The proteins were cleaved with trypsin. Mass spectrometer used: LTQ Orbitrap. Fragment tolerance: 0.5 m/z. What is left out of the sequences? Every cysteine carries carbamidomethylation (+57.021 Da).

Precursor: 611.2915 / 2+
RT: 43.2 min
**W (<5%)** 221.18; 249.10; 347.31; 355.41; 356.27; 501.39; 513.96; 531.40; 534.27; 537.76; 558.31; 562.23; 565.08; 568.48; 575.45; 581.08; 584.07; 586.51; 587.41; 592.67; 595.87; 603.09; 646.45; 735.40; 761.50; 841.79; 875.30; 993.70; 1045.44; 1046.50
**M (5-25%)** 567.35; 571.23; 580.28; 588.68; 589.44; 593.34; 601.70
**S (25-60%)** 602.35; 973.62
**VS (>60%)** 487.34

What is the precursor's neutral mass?
In daltons, 1220.568, from (m/z − 1.00728) × 2.

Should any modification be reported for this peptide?
Nope.

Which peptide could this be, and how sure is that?
FTPDDDALATR - confident

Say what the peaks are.
249.10 is b2 | 347.31 is y3 | 487.34 is y9++ | 537.76 is y10++ | 602.35 is p-H2O++ | 646.45 is y6 | 973.62 is y9